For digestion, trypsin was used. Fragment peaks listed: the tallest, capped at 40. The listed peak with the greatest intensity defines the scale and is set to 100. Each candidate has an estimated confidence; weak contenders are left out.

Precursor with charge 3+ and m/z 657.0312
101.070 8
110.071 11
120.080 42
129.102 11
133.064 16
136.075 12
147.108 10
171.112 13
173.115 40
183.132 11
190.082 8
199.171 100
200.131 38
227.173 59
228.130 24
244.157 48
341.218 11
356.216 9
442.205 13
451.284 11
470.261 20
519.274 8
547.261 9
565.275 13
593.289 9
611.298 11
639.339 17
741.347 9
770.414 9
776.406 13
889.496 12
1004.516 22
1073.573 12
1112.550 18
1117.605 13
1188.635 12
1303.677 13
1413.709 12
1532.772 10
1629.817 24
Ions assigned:
101.070	imm(Q)
110.071	imm(H)
120.080	imm(F)
129.102	y1-H2O
227.173	b2
639.339	y5
776.406	y6
889.496	y7
1004.516	y8
1117.605	y9
1188.635	y10
1303.677	y11
1413.709	y12-H2O
1532.772	y13
1629.817	y14
Possible identities:
- LILPTQDALDLHTFFPK (confidence 99%)
Chemical formula: C94H145N21O25; Theoretical neutral mass: 1968.0720 Da; Precursor error: -0.1 ppm; Cleavages seen: 10 of 16; Precursor neutral mass: 1968.072 Da; Cleavage: one end was not made by the enzyme